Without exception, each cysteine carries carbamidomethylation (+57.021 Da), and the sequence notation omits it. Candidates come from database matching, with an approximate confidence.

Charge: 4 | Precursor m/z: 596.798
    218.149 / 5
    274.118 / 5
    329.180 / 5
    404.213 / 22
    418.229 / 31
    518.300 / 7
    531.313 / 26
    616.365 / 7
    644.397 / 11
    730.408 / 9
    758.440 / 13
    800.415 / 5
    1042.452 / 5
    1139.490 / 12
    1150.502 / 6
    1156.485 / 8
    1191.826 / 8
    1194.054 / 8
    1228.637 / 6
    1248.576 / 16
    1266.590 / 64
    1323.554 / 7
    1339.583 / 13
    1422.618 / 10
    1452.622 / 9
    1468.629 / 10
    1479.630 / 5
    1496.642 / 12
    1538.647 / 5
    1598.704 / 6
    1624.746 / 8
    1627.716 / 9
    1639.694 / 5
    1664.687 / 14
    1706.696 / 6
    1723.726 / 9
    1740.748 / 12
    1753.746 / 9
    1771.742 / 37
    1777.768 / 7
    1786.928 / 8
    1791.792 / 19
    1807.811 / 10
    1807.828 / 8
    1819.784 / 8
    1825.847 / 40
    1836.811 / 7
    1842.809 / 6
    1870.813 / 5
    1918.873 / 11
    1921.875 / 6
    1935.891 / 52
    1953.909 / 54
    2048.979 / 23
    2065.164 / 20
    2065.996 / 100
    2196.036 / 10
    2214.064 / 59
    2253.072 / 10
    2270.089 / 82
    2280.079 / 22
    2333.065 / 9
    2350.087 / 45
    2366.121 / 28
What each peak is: 218.149 = y2+ +AK, 418.229 = y4+ +AE, 531.313 = y5+ +L, 644.397 = y6+ +L, 758.440 = y7+ +N, 1228.637 = y12+, 1496.642 = y14+ +D[Cation:K]D, 1624.746 = y15+ +K, 2065.996 = y19+, 2270.089 = y21+ +GF, 1156.485 = b10+, 1468.629 = b13+ +PSQ, 1740.748 = b16+ +SAN, 329.180 = y3-H2O+, 1479.630 = y14-NH3+, 1807.828 = y17-NH3+, 1935.891 = y18-NH3+, 2048.979 = y19-NH3+, 2196.036 = y20-NH3+, 2253.072 = y21-NH3+, 1139.490 = b10-NH3+, 1323.554 = b12-NH3+, 1538.647 = b14-NH3+, 1723.726 = b16-NH3+, 1836.811 = b17-NH3+
Best hit: NGFIQSLKDDPSQSANLLAEAK, carrying a potassium ion in place of a proton (+37.956 Da) at an undetermined site, 90%
From protein: Immunoglobulin G-binding protein A (spa, P38507)
Taxon: Staphylococcus aureus
Measured neutral mass: 2383.163 Da

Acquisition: Sample source (organism): Homo sapiens. The study asks how hypoxia promotes glycolysis beyond HIF-1-driven transcription of glycolytic enzymes. Rate-limiting glycolytic enzymes were immunoprecipitated from Caco-2 intestinal epithelial cells kept in normoxia or hypoxia (1% O2), and their interactomes were analysed by mass spectrometry. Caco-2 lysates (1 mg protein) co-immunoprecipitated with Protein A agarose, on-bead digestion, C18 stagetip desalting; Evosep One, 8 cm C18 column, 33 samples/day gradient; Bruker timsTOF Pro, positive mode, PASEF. The sample: strain: Caco-2; material: cells. Cleavage enzyme: trypsin. The software merged each recognised isotope cluster into one peak at charge 1.